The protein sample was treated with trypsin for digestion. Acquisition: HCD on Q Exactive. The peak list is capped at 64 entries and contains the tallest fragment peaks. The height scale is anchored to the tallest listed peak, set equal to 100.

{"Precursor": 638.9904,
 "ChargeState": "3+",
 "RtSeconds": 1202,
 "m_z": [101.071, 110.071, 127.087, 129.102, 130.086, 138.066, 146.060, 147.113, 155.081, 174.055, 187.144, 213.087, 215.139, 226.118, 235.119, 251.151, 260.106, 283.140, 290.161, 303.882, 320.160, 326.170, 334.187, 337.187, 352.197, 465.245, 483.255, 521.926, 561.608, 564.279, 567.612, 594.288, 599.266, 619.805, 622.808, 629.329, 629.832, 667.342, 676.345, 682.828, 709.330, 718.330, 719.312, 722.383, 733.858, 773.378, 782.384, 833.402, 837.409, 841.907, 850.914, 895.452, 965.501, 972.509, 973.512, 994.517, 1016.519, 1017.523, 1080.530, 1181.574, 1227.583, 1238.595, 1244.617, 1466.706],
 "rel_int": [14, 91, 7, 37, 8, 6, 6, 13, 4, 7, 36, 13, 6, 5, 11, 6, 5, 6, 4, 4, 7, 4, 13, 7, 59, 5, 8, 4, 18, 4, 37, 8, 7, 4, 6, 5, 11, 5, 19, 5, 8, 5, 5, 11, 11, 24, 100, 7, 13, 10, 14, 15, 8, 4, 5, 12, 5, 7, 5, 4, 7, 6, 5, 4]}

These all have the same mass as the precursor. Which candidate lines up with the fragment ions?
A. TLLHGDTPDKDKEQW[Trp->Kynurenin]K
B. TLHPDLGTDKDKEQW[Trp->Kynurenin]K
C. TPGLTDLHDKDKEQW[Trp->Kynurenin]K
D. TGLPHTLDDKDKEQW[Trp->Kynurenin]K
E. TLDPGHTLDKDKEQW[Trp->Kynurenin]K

Option: B; peptide: TLHPDLGTDKDKEQW[Trp->Kynurenin]K. Totals of matched b and y ions: 11 for A, 20 for B, 9 for C, 9 for D and 11 for E.

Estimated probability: 90%
Ions assigned:
ion	m/z
immonium Q	101.071
immonium H	110.071
y1-H2O	129.102
y1-NH3	130.086
y1	147.113
a2	187.144
internal-PD	213.087
b2	215.139
internal-HP	235.119
internal-LH	251.151
y2-NH3	320.160
internal-PDL	326.170
b3-H2O	334.187
y2	337.187
b3	352.197
y3	465.245
y7++	483.255
y13+++	521.926
b5	564.279
y14+++	567.612
y4	594.288
internal-PDLGTD	599.266
y10++	619.805
y11-H2O++	667.342
y11++	676.345
y5	722.383
y12++	733.858
y13-H2O++	773.378
y13++	782.384
y6	837.409
y14-H2O++	841.907
y14++	850.914
y7	965.501
y8	1080.530
y9	1181.574
y10	1238.595
y12	1466.706